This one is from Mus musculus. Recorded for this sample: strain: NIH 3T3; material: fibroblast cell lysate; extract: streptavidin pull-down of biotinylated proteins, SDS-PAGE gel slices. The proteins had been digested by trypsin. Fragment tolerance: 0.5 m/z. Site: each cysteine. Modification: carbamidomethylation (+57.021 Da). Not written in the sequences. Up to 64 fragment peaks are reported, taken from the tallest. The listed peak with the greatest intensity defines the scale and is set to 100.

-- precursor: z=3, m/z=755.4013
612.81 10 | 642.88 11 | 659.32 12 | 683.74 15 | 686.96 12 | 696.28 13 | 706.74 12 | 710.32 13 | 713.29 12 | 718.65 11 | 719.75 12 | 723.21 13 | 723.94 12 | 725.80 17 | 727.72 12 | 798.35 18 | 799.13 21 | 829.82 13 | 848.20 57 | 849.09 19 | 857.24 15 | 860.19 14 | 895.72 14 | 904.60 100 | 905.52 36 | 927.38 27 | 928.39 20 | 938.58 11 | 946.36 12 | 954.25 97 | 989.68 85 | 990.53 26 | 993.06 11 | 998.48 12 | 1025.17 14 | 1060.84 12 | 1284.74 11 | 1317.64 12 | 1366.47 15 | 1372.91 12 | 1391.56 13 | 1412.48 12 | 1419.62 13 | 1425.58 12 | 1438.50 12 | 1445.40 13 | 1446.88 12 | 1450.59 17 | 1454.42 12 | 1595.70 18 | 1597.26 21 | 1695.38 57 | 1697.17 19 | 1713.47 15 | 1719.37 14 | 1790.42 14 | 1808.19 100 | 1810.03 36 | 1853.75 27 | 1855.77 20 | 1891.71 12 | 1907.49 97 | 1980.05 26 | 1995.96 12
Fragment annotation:
- 848.20: y14++
- 1808.19: y15+ +I
- 904.60: y15++
- 1907.49: y16+ +V
- 954.25: y16++
- 989.68: y17++ +A
- 1025.17: y18++ +A
- 1060.84: b11+ or y19++
Ranking: {"GSAAAVIVYDITKQDSFHTLK": 0.90}
PTMs: none; Elemental formula: C102H162N26O32; Calculated mass: 2263.1848 Da; Precursor error: -1.2 ppm; Backbone bonds with an ion: 5 of 20; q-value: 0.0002; Organism: Mus musculus; Measured neutral mass: 2263.182 Da; Stretches of unproven order: G1-A3, V8-K21